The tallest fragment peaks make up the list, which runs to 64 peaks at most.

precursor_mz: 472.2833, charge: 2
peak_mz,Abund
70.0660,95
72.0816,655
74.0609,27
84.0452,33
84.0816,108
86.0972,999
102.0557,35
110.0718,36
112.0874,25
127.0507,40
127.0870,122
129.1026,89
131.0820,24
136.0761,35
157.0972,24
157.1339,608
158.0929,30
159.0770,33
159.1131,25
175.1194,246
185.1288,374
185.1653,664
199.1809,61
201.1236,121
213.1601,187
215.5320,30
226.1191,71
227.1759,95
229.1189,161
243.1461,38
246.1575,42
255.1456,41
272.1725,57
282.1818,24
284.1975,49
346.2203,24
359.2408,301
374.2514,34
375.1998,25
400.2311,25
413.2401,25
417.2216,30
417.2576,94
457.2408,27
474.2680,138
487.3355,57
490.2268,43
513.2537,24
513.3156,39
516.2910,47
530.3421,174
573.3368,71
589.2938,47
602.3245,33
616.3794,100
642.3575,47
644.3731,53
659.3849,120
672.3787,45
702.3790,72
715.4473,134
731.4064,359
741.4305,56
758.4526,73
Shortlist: {"LVSAVN[Deamidated]LAR": 0.99}
PTMs: deamidation on N6; Chemical formula: C41H74N12O13; Mass error: +2.3 ppm; Backbone bonds with an ion: 7 of 8; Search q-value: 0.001; From protein: AMP phosphorylase (MMP0327, Q6M0E4); Species: Methanococcus maripaludis; Observed mass: 942.552 Da
Labelled peaks: 175.1194 [y_1] | 246.1575 [y_2] | 359.2408 [y_3] | 474.2680 [y_4] | 573.3368 [y_5] | 644.3731 [y_6] | 731.4064 [y_7] | 213.1601 [b_2] | 158.0929 [y_1-NH3] | 457.2408 [y_4-NH3] | 282.1818 [b_3-H2O] | 185.1653 [a_2] | 131.0820 [int SA-CO] | 157.1339 [int LA-CO] | 159.0770 [int SA] | 185.1288 [int LA] | 201.1236 [int N[Deamidated]L-CO] | 229.1189 [int N[Deamidated]L] | 72.0816 [immonium V] | 86.0972 [immonium L/I] | 112.0874 [immonium R-NH3]

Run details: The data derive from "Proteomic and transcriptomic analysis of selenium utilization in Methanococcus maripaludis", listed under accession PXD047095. Taxon: Methanococcus maripaludis. The study asks which genes and proteins of the methanogenic archaeon Methanococcus maripaludis respond to selenium supply. Five replicate cultures grown with selenite (culture 0) were serially passaged eight times in selenium-free medium (cultures 1 to 8), and the proteome and transcriptome of selenium-adequate and selenium-depleted cells were compared. Selenium sources and putative transporter mutants were further tested with a reporter strain. Experimental condition: strain: JJ (DSM 2067); genome: CP026606; material: cells; medium: McSe medium. Digestion was done with trypsin. Mass spectrometer Q Exactive, fragmentation HCD.